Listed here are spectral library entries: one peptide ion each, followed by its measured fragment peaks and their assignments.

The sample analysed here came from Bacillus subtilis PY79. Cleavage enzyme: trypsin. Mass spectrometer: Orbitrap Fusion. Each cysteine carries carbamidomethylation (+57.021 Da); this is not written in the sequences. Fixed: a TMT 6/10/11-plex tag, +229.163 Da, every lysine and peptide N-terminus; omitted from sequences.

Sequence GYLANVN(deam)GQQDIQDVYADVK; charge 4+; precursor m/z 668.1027
101.071 / 7 [Q immonium]
102.055 / 6
110.072 / 8
120.081 / 18
136.076 / 48 [Y immonium]
175.119 / 6
187.108 / 5
201.124 / 6
207.113 / 8
227.067 / 6
227.103 / 4
230.171 / 33 [cleaved tag]
244.093 / 18 [int. QD]
248.181 / 5
259.268 / 92
301.115 / 7 [int. N(deam)GQ]
350.136 / 4 [int. YAD]
352.214 / 5
355.126 / 4
357.178 / 7 [int. QDI]
371.168 / 5
376.277 / 82 [y1]
422.261 / 5 [a2]
429.174 / 5 [int. N(deam)GQQ]
450.257 / 22 [b2]
473.330 / 5
475.346 / 55 [y2]
477.325 / 13
489.362 / 7
529.320 / 5
535.346 / 8 [a3]
544.202 / 8
560.290 / 10
563.341 / 48 [b3]
590.373 / 48 [y3]
606.372 / 9
634.378 / 53 [b4]
657.286 / 5
661.410 / 42 [y4]
673.373 / 11
676.357 / 6
703.421 / 24
720.427 / 9 [a5]
748.421 / 100 [b5]
801.433 / 24
819.496 / 8 [a6]
824.474 / 44 [y5]
847.490 / 39 [b6]
923.542 / 5 [y6]
962.518 / 9 [b7]
964.496 / 8
1019.539 / 10 [b8]
1038.569 / 7 [y7]
1092.554 / 5
1147.598 / 9 [b9]
1175.596 / 4
1373.666 / 6 [b11-NH3]
1390.682 / 7 [b11]
1580.760 / 6
1780.892 / 30
1844.890 / 4
1881.991 / 15
1916.032 / 14
1938.019 / 82
Conf.: confident